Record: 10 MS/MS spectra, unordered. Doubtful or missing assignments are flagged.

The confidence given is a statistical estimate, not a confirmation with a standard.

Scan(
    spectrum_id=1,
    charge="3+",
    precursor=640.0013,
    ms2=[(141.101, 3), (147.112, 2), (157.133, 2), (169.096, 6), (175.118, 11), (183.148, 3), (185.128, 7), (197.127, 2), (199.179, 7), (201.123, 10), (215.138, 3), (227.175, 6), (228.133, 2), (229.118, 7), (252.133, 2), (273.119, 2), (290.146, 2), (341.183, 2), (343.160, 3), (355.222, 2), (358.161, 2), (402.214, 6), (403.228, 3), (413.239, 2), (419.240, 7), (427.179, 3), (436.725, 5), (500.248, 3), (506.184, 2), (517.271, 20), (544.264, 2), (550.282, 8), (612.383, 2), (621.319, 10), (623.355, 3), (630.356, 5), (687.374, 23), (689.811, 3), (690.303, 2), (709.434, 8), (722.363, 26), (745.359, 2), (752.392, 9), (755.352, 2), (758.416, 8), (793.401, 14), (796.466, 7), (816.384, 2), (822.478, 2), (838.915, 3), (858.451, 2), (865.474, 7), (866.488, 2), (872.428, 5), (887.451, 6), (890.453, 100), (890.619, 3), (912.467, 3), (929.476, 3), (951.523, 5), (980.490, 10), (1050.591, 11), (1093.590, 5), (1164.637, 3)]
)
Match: LSMLNDIAAVPATAMPFR (99%)
Peaks accounted for:
* 890.453 = y(8)
* 722.363 = y(6)
* 793.401 = y(7)
* 175.118 = y(1)
* 621.319 = y(5)
* 201.123 = b(2)
* 550.282 = y(4)
* 419.240 = y(3)
* 229.118 = internal-DI
* 185.128 = internal-IA
* 169.096 = internal-PA
* 402.214 = y(3)-17
* 436.725 = y(8)-18^2+
* 343.160 = internal-LND
* 929.476 = b(9)
* 141.101 = internal-PA-28
* 858.451 = b(8)
* 157.133 = internal-IA-28
* 341.183 = internal-PATA
* 228.133 = internal-LN
* 197.127 = internal-VP

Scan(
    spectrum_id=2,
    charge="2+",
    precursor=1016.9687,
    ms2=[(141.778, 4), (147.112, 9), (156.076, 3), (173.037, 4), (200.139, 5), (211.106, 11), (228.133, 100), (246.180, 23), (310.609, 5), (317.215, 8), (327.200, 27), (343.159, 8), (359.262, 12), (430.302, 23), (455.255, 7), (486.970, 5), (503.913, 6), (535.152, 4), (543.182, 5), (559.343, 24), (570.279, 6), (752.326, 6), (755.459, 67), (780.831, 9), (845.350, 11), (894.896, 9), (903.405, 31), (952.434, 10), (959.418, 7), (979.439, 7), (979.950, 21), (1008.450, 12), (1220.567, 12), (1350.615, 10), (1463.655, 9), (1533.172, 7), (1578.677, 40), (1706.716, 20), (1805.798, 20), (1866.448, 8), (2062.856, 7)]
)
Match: VQVQDNEGC(gsh)PVEALVK (90%)
Peaks accounted for:
* 228.133 = b(2)
* 755.459 = y(7)
* 1578.677 = y(12)
* 903.405 = y(14)^2+
* 327.200 = b(3)
* 559.343 = y(5)
* 246.180 = y(2)
* 430.302 = y(4)
* 1805.798 = y(14)
* 1706.716 = y(13)
* 1008.450 = precursor-17^2+
* 1220.567 = y(9)
* 359.262 = y(3)
* 211.106 = b(2)-17
* 845.350 = y(13)-17^2+
* 780.831 = y(12)-18^2+
* 1463.655 = y(11)
* 147.112 = y(1)
* 894.896 = y(14)-17^2+
* 343.159 = internal-VQD
* 455.255 = b(4)
* 570.279 = b(5)
* 200.139 = a(2)

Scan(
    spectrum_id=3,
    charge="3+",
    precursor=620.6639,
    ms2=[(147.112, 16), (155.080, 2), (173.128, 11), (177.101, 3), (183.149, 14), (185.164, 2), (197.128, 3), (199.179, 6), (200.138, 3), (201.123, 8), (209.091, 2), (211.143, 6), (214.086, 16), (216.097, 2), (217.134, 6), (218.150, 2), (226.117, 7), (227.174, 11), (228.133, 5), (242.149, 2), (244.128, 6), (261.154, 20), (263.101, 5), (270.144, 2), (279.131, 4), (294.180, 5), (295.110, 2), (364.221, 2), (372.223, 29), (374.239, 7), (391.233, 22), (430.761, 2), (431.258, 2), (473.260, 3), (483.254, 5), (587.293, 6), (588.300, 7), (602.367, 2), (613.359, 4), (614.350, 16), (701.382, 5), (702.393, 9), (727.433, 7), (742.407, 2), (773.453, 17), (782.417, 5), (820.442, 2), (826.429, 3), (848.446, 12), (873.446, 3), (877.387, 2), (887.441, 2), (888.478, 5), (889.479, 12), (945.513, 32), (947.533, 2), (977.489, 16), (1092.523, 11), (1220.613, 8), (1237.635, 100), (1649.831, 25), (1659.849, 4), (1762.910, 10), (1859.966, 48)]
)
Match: SLCIPFKP(ox)LCELQPGAK (20%); or SLCIP(ox)FKPLCELQPGAK (15%)
Peaks accounted for, assuming the first:
* 1859.966 = precursor
* 372.223 = y(4)
* 147.112 = y(1)
* 173.128 = a(2)
* 201.123 = b(2)
* 483.254 = y(5)-17
* 613.359 = y(6)
* 1659.849 = y(15)
* 200.138 = y(2)-18
* 742.407 = y(7)
* 218.150 = y(2)

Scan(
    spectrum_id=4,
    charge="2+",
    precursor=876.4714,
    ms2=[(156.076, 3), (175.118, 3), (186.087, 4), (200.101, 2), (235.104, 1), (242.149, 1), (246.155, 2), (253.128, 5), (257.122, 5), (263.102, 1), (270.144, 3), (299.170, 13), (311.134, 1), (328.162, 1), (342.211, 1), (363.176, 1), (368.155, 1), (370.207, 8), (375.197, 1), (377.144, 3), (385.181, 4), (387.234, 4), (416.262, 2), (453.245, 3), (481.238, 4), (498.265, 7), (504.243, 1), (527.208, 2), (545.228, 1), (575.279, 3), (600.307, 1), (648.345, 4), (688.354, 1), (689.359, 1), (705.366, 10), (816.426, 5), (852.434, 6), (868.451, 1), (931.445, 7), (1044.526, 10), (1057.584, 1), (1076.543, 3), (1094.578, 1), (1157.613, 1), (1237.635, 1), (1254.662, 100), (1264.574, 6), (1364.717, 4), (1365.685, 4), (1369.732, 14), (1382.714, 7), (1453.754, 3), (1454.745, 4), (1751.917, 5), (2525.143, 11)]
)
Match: IGQAQPIIDQLAEEAR (99%)
Peaks accounted for:
* 1254.662 = y(11)
* 299.170 = b(3)
* 1044.526 = y(9)
* 370.207 = b(4)
* 931.445 = y(8)
* 1382.714 = y(12)
* 498.265 = b(5)
* 816.426 = y(7)
* 257.122 = internal-GQA
* 1751.917 = precursor
* 385.181 = internal-GQAQ
* 186.087 = internal-GQ
* 1365.685 = y(12)-17
* 1454.745 = y(13) iso1
* 481.238 = b(5)-17
* 1364.717 = y(12)-18
* 575.279 = y(5)
* 1453.754 = y(13)
* 175.118 = y(1)
* 200.101 = internal-QA
* 246.155 = y(2)
* 1157.613 = y(10)
* 375.197 = y(3)
* 342.211 = a(4)
* 1237.635 = y(11)-17
* 242.149 = internal-QL
* 688.354 = y(6)
* 504.243 = y(4)
* 328.162 = internal-QAQ

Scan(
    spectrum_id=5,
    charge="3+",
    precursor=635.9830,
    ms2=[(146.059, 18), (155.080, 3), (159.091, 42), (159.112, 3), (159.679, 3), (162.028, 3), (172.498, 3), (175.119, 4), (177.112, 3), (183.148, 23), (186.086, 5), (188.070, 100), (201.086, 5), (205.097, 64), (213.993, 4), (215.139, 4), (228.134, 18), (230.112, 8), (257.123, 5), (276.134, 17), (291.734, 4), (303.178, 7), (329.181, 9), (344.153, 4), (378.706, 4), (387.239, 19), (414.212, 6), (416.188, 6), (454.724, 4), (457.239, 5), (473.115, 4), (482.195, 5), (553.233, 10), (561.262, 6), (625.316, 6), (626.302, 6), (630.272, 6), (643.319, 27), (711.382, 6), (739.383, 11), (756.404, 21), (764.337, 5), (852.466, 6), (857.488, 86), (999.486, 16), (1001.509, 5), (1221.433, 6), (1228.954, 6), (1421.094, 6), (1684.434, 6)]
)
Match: INTQWLLTSGTTEANAW (90%)
Peaks accounted for:
* 205.097 = y(1)
* 159.091 = imm. W
* 643.319 = b(5)
* 756.404 = b(6)
* 228.134 = b(2)
* 276.134 = y(2)
* 739.383 = b(6)-17
* 329.181 = b(3)
* 852.466 = b(7)-17
* 457.239 = b(4)
* 257.123 = internal-ANA
* 344.153 = internal-NTQ

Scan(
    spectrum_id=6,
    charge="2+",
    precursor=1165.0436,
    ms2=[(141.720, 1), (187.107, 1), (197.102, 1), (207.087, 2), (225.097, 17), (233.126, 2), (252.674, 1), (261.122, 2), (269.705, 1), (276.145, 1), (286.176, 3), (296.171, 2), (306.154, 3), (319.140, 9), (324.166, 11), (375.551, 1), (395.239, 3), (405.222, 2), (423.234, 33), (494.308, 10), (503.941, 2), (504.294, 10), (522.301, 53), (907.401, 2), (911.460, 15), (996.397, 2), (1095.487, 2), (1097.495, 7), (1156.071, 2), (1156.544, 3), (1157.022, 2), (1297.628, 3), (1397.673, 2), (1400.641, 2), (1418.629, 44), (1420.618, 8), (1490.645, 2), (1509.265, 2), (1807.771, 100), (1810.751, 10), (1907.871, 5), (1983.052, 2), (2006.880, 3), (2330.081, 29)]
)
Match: HSVVVPYEPPEVGSDCTTIHY (90%)
Peaks accounted for:
* 1807.771 = y(16)
* 522.301 = b(5)
* 1418.629 = y(13)
* 423.234 = b(4)
* 225.097 = b(2)
* 911.460 = b(8)
* 324.166 = b(3)
* 494.308 = a(5)
* 504.294 = b(5)-18
* 319.140 = y(2)
* 306.154 = b(3)-18
* 395.239 = a(4)
* 1156.544 = precursor-17^2+
* 286.176 = internal-SVV
* 1095.487 = y(10)
* 996.397 = y(9)
* 296.171 = a(3)
* 405.222 = b(4)-18
* 233.126 = internal-PY-28
* 261.122 = internal-PY
* 207.087 = b(2)-18
* 187.107 = internal-SV
* 197.102 = a(2)

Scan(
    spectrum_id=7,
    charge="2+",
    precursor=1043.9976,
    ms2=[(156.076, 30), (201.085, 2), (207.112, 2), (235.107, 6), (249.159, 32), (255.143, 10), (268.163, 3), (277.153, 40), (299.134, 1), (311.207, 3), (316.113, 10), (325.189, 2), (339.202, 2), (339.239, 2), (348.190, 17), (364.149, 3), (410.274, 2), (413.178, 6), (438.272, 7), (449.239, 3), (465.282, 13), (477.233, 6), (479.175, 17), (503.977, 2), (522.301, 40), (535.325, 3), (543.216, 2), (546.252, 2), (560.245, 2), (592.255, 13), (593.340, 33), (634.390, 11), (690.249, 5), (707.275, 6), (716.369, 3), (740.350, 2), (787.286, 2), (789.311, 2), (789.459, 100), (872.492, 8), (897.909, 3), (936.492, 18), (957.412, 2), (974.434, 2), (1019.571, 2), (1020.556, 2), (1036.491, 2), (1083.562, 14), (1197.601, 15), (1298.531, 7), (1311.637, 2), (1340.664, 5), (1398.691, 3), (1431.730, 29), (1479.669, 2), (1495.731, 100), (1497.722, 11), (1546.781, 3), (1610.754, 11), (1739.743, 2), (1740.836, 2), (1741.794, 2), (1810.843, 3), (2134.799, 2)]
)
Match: IYAEDPSNNFM(ox)PVAGPLVH (99%)
Peaks accounted for:
* 1495.731 = y(14)
* 789.459 = y(8)
* 277.153 = b(2)
* 522.301 = y(5)
* 593.340 = y(6)
* 249.159 = a(2)
* 156.076 = y(1)
* 1431.730 = y(14)-64
* 936.492 = y(9)
* 479.175 = internal-YAED
* 348.190 = b(3)
* 1197.601 = y(11)
* 1083.562 = y(10)
* 465.282 = y(4)
* 592.255 = b(5)
* 1610.754 = y(15)
* 316.113 = internal-AED
* 255.143 = y(2)
* 872.492 = y(9)-64
* 1298.531 = b(11)
* 413.178 = internal-PSNN
* 707.275 = internal-PSNNFM(ox)
* 235.107 = internal-YA
* 477.233 = b(4)
* 364.149 = internal-YAE
* 1398.691 = y(13)
* 1810.843 = y(17)
* 535.325 = internal-PVAGPL
* 268.163 = internal-PVA
* 449.239 = a(4)
* 1311.637 = y(12)
* 207.112 = internal-YA-28
* 560.245 = internal-PSNNF
* 339.202 = internal-AGPL
* 201.085 = internal-AE
* 299.134 = internal-PSN

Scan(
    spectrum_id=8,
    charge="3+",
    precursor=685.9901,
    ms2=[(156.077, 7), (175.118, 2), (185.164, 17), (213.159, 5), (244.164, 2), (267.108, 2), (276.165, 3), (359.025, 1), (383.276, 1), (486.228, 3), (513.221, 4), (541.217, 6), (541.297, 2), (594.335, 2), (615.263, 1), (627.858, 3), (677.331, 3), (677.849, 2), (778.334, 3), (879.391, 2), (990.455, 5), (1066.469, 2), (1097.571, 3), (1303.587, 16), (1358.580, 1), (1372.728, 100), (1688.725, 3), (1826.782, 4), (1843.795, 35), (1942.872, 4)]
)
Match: LVSGMQHPGSAGGVYETTQH (90%)
Peaks accounted for:
* 1843.795 = y(18)
* 185.164 = a(2)
* 1303.587 = y(13)
* 156.077 = y(1)
* 213.159 = b(2)
* 1942.872 = y(19)
* 1826.782 = y(18)-17
* 778.334 = y(6)
* 486.228 = y(4)
* 267.108 = y(2)-17

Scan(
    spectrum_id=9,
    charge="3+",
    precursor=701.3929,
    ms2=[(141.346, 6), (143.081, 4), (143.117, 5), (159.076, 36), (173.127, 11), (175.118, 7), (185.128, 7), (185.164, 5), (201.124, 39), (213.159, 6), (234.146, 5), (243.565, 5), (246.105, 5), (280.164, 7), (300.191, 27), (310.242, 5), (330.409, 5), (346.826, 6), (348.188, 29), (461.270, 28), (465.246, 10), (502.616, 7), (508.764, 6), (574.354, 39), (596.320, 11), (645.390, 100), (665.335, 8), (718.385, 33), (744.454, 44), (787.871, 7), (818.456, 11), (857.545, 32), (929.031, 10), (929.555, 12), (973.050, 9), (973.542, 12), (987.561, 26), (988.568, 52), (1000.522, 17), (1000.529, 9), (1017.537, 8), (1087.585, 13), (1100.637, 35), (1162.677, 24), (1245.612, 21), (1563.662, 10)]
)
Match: SASPIFTHVYAALVAIINSK (99%)
Peaks accounted for:
* 645.390 = y(6)
* 744.454 = y(7)
* 574.354 = y(5)
* 159.076 = b(2)
* 857.545 = y(8)
* 348.188 = y(3)
* 461.270 = y(4)
* 1162.677 = y(11)
* 1245.612 = b(12)
* 596.320 = internal-PIFTH
* 929.031 = y(17)^2+
* 185.128 = internal-AL
* 213.159 = internal-LV
* 185.164 = internal-LV-28
* 234.146 = y(2)
* 246.105 = b(3)
* 143.081 = internal-AA

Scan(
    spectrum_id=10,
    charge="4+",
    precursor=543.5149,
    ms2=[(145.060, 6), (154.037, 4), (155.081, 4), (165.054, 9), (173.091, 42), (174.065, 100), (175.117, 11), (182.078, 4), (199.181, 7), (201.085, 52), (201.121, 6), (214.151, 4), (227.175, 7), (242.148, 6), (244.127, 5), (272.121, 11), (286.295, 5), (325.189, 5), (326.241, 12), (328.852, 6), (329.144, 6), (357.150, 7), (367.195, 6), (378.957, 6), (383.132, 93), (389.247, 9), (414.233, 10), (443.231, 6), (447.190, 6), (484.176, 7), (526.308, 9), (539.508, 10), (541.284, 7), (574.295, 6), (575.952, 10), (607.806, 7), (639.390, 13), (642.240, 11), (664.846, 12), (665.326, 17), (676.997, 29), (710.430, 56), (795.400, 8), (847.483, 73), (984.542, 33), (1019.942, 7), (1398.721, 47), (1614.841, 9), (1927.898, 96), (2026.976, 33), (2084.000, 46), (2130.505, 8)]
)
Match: SGVSDHW(kyn)ALDDHHALHLTR (80%)
Peaks accounted for:
* 1927.898 = y(16)
* 847.483 = y(7)
* 710.430 = y(6)
* 1398.721 = y(12)
* 2084.000 = y(18)
* 984.542 = y(8)
* 2026.976 = y(17)
* 639.390 = y(5)
* 175.117 = y(1)
* 575.952 = y(14)^3+
* 389.247 = y(3)
* 526.308 = y(4)
* 607.806 = y(10)^2+
* 541.284 = y(9)-18^2+
* 443.231 = y(11)^3+
* 145.060 = b(2)
* 367.195 = y(9)^3+
* 328.852 = y(8)^3+
* 244.127 = b(3)

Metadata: The sample under study is from Homo sapiens. The sample was digested using trypsin. Data were collected on Q Exactive. The peak lists were processed by MaxQuant, which moves fragments of known charge to their 1+ m/z.